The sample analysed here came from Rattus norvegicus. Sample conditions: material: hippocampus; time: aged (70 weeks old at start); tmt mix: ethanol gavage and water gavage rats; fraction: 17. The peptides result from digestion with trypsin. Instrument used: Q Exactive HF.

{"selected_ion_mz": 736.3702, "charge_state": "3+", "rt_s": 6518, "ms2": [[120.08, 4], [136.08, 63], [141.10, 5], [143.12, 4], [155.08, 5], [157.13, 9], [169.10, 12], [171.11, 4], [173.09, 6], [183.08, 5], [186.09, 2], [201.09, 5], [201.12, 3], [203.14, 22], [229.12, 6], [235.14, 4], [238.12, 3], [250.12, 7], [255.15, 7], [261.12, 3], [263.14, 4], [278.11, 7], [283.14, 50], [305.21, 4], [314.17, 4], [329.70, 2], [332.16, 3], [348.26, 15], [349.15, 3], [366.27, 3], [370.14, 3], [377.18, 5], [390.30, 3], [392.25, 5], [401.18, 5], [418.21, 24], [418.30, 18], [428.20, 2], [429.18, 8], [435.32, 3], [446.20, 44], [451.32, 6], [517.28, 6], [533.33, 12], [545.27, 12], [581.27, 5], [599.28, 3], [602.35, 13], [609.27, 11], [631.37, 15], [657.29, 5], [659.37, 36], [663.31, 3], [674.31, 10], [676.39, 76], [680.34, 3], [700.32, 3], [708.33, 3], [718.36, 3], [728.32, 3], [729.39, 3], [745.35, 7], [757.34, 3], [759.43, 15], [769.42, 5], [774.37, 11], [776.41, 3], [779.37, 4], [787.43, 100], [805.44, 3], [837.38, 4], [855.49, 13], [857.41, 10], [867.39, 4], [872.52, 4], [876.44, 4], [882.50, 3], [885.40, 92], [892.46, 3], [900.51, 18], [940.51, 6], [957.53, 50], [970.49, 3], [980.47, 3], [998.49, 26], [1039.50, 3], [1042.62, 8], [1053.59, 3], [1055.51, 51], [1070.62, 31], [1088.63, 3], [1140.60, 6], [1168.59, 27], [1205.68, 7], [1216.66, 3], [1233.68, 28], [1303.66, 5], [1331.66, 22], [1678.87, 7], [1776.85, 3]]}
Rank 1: (tmtpro)-LDS(ph)GQLGLYPANYVEAI (0.99)
Modified residues: a TMTpro tag on the N-terminus and phosphorylation on S3 | Molecular formula: C91[13C]7H153N20[15N]2O33P | Calculated mass: 2206.0884 Da | Bonds covered: 11 of 16 | From protein: Protein kinase C and casein kinase substrate in neurons protein 1 (Pacsin1, Q9Z0W5) | Position in protein: 425-441 | Measured neutral mass: 2206.089 Da | Stretches of unproven order: P10-Y13, V14-E15, A16-I17
Peak assignments:
b5-H3PO4 787.43
b5 885.40
immonium Y 136.08
b7 1055.51
b7-H3PO4 957.53
int(PAN) 283.14
int(YPAN) 446.20
b4-H3PO4 659.37
b8-H3PO4 1070.62
b9-H3PO4 1233.68
b8 1168.59
b6 998.49
b9 1331.66
y2 203.14
b1 418.30
b6-H3PO4 900.51
b3-H3PO4 602.35
int(PA) 169.10
int(PANYV) 545.27
b2 533.33
int(PANYVE) 674.31
a5 857.41
int(NY) 278.11
int(NY-CO) 250.12
b13-H3PO4 1678.87
a8 1140.60
int(VE) 229.12
int(EA-CO) 173.09
a9 1303.66
int(PA-CO) 141.10
int(EA-H2O) 183.08
int(NYV) 377.18
int(EA) 201.09
int(YV-CO) 235.14
y8 876.44
int(LG-CO) 143.12
y3-H2O 314.17
intact tag 305.21
int(LG) 171.11
int(YV) 263.14
b5-H2O 867.39
a6 970.49
b4 757.34
b3 700.32
int(YPA) 332.16
int(VE-CO) 201.12
b13 1776.85
b6-H2O 980.47
a1 390.30
int(ANY) 349.15
y9 1039.50
int(YP) 261.12
int(GQ) 186.09